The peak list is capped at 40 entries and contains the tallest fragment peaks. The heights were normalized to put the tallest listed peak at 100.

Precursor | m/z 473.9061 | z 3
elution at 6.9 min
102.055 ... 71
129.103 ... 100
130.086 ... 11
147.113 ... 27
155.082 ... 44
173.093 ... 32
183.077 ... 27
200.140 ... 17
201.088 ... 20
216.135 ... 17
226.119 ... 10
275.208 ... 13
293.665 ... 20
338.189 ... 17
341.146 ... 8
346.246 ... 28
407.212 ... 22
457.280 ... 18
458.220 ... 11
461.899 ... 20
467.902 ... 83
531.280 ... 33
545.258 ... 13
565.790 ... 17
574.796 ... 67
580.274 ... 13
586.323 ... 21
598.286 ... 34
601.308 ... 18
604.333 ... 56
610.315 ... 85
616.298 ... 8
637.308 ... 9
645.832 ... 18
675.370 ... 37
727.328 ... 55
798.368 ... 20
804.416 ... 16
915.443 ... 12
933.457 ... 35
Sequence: EAASKEEAEEAKK
P(correct): 99%
Molecular formula: C58H98N16O25
Calculated mass: 1418.6889 Da
Species: Nitratidesulfovibrio vulgaris
Observed mass: 1418.696 Da
Order not shown by the fragments: none
Identified fragments: 147.113 -> y(1)+ | 275.208 -> y(2)+ | 346.246 -> y(3)+ | 604.333 -> y(5)+ | 675.370 -> y(6)+ | 338.189 -> y(6)++ | 804.416 -> y(7)+ | 933.457 -> y(8)+ | 531.280 -> y(9)++ | 574.796 -> y(10)++ | 610.315 -> y(11)++ | 407.212 -> y(11)+++ | 645.832 -> y(12)++ | 201.088 -> b(2)+ | 616.298 -> b(6)+ | 637.308 -> b(12)++ | 129.103 -> y(1)-H2O+ | 130.086 -> y(1)-NH3+ | 457.280 -> y(4)-H2O+ | 586.323 -> y(5)-H2O+ | 293.665 -> y(5)-H2O++ | 915.443 -> y(8)-H2O+ | 565.790 -> y(10)-H2O++ | 601.308 -> y(11)-H2O++ | 183.077 -> b(2)-H2O+ | 341.146 -> b(4)-H2O+ | 598.286 -> b(6)-H2O+ | 727.328 -> b(7)-H2O+ | 798.368 -> b(8)-H2O+ | 102.055 -> a(1)+ | 173.093 -> a(2)+ | 467.902 -> precursor-H2O+++ | 200.140 -> int. AK | 216.135 -> int. SK

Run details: The study covers Nitratidesulfovibrio vulgaris str. Hildenborough and Methanococcus maripaludis S2. The peptides result from digestion with trypsin. The instrument was Orbitrap Exploris 480, and the fragmentation method was HCD.